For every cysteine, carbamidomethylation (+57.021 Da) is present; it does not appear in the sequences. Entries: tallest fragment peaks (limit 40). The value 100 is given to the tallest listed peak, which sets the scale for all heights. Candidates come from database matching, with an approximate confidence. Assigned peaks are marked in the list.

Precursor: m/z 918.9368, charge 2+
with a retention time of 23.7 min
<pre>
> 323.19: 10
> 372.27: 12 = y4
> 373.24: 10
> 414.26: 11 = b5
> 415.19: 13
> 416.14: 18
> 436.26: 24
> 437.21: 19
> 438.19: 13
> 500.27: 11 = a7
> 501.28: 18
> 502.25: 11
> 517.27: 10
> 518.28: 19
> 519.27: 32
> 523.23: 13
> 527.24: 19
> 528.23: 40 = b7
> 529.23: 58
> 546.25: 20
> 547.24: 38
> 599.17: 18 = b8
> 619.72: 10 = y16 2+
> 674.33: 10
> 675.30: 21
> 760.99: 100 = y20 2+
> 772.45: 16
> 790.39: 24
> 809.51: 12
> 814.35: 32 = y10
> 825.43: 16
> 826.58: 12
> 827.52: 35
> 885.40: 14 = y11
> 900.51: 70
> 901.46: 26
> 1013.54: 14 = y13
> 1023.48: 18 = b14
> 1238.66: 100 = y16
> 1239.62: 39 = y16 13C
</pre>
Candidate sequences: {"AGGMPGGAPGAGAAPSGGSGAGPK": 0.90}
Modifications: none; Elemental formula: C75H121N25O27S; Calculated monoisotopic mass: 1835.8584 Da; Precursor mass error: +0.3 ppm; Matched intensity: 42%; From protein: Uncharacterized protein (CHLRE_08g372100v5, A8JEU4); Protein positions: 623-646; Neutral mass: 1835.859 Da; Peptide ends: one end was not made by the enzyme

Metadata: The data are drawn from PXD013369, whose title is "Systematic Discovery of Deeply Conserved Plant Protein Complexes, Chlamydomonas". Sampled organism(s): Chlamydomonas reinhardtii. Recorded for this sample: run type: fraction series; material: whole cells; fraction: 50. For digestion, trypsin was used. The fragmentation method was CID. Low-resolution MS/MS; allow 0.5 m/z on fragment masses.